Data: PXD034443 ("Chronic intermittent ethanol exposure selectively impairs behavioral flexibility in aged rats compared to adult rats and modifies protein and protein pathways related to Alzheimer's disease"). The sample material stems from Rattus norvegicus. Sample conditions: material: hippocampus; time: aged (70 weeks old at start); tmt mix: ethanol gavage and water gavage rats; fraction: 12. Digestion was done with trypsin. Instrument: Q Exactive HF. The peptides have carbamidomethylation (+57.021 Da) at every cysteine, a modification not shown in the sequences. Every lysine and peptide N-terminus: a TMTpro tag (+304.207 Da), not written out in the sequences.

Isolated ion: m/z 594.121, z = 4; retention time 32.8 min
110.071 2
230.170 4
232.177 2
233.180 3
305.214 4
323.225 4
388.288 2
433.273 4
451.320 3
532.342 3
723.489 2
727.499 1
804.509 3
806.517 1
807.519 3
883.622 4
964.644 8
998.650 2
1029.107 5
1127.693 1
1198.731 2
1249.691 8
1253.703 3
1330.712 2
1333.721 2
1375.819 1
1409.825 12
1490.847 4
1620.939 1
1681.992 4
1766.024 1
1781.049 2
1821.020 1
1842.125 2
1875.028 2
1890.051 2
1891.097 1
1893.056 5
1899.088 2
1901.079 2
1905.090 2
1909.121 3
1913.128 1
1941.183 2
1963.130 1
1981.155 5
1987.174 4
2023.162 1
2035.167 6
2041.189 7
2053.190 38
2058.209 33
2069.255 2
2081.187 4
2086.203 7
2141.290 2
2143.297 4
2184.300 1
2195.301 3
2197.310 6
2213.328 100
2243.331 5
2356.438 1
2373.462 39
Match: QVKPNAEDKK, probability 0.90
PTMs: only the fixed ones
Elemental formula: C81[13C]28H185N19[15N]8O29
Intensity explained: 23%
Bonds covered: 8 of 9
Neutral mass: 2372.455 Da
Peptide ends: one end was not made by the enzyme
Stretches of unproven order: P4-N5
Peaks accounted for:
- cleaved tag, 305.214
- b1, 433.273
- y1, 451.320
- b2, 532.342
- y2, 883.622
- b3, 964.644
- y3, 998.650
- y4, 1127.693
- y5, 1198.731
- b7, 1375.819
- y7, 1409.825
- b8, 1490.847
- y8, 1842.125
- y9, 1941.183
- parent, 2373.462